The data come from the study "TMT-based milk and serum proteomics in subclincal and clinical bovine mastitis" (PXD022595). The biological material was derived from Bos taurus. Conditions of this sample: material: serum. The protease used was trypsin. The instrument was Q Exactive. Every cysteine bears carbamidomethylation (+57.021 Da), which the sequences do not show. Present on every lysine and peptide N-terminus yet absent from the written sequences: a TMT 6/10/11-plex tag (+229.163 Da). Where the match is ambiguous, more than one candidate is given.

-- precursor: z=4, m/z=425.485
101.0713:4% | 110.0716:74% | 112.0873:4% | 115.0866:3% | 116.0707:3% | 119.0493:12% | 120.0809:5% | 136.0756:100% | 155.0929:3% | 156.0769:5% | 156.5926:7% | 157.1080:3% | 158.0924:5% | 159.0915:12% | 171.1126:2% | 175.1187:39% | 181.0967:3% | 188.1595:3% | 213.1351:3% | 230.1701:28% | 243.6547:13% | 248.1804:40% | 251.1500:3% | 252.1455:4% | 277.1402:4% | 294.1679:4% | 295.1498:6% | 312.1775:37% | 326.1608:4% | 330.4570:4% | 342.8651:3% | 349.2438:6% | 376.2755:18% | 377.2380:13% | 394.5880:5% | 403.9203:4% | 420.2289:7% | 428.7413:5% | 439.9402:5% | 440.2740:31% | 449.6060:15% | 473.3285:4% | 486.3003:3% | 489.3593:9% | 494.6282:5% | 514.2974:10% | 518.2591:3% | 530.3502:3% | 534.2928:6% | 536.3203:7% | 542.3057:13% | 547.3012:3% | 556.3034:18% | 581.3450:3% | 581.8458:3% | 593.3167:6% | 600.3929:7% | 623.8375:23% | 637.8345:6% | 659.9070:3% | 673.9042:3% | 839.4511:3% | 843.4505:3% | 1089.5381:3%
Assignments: 175.1187 = y1, 312.1775 = y2, 156.5926 = y2^2+, 213.1351 = y3^2+, 843.4505 = y7, 593.3167 = y9^2+, 377.2380 = b1, 514.2974 = b2, 428.7413 = b4^2+, 556.3034 = b7^2+, 637.8345 = b8^2+, 157.1080 = y1-H2O, 158.0924 = y1-NH3, 294.1679 = y2-H2O, 295.1498 = y2-NH3, 839.4511 = b4-NH3, 420.2289 = b4-NH3^2+, 547.3012 = b7-H2O^2+, 349.2438 = a1, 486.3003 = a2, 251.1500 = int(IH), 110.0716 = H immonium, 112.0873 = R-NH3 immonium, 120.0809 = F immonium, 136.0756 = Y immonium, 159.0915 = W immonium, 230.1701 = whole tag
Shortlist:
#1 FHWRPTGYIHR: very strong
Intensity explained: 59%; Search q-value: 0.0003; Protein match: Histidine-rich glycoprotein (Fragments) (HRG, P33433); Position in protein: 321-331; Species: Bos taurus; Measured neutral mass: 1697.911 Da; Order not shown by the fragments: W3-R4, P5-G7